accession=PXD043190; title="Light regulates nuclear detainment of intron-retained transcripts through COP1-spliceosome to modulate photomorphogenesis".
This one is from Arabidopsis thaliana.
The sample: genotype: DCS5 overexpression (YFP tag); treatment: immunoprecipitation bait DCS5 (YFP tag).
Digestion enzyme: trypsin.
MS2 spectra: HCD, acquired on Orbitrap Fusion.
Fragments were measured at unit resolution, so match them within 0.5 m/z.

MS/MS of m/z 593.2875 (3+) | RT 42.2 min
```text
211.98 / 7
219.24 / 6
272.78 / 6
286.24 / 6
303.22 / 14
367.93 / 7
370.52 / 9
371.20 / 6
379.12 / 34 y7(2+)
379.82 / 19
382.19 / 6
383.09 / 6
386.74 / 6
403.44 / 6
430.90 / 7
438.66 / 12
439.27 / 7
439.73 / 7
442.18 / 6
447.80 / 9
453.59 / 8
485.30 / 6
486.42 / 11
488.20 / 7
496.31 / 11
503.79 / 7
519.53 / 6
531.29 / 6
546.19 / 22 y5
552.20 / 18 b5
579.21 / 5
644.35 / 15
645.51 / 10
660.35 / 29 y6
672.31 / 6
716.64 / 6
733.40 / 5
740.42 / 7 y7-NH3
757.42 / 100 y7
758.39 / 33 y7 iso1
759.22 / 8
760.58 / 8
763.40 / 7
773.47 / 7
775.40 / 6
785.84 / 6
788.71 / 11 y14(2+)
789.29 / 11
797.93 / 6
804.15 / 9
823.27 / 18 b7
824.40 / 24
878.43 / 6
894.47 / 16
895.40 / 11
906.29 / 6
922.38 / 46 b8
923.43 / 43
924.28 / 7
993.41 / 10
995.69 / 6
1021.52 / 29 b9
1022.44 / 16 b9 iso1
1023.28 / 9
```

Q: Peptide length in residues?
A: Peptide length = 16 residues.

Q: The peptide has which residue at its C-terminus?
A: R, that is, arginine.

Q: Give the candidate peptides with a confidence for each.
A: DSFSDRDVVPNGNISR, 99%

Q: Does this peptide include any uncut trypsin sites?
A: After R6; 1 in total.

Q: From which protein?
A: Arginyl-tRNA--protein transferase 1 (ATE1, Q9ZT48), residues 274 to 289; number of other genes with the same peptide: 2.

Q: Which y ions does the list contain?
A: y5, y6, y7 and y14.